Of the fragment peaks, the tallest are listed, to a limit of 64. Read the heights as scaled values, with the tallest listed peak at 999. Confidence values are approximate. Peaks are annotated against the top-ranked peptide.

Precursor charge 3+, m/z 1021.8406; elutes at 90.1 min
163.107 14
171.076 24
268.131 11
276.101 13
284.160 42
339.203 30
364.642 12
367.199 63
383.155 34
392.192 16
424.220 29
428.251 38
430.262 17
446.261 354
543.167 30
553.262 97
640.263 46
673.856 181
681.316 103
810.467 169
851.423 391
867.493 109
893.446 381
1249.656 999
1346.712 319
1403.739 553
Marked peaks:
171.076: int(P(ox)G)
284.160: b_3
367.199: int(P(ox)GPV)
383.155: int(P(ox)GPD)
424.220: int(P(ox)GPVG)
430.262: y_4
553.262: int(P(ox)GPVGE)
673.856: y_14²⁺
810.467: y_8
851.423: b_9
867.493: y_9
893.446: y_19²⁺
1249.656: y_13
1346.712: y_14
1403.739: y_15
Call: GIP(ox)GPVGEQGLP(ox)GSP(ox)GPDGPPGPMGPP(ox)GLP(ox)GLK
Est. probability: 35%
Runners-up: other 65%

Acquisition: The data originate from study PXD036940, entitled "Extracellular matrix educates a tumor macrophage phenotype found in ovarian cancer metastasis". The sample was taken from Homo sapiens. Experimental condition: clinical group: ovarian cancer metastasis; extract: ECM enrichment, urea solubilization, trypsin digest. The protease used was trypsin. Instrument: Q Exactive.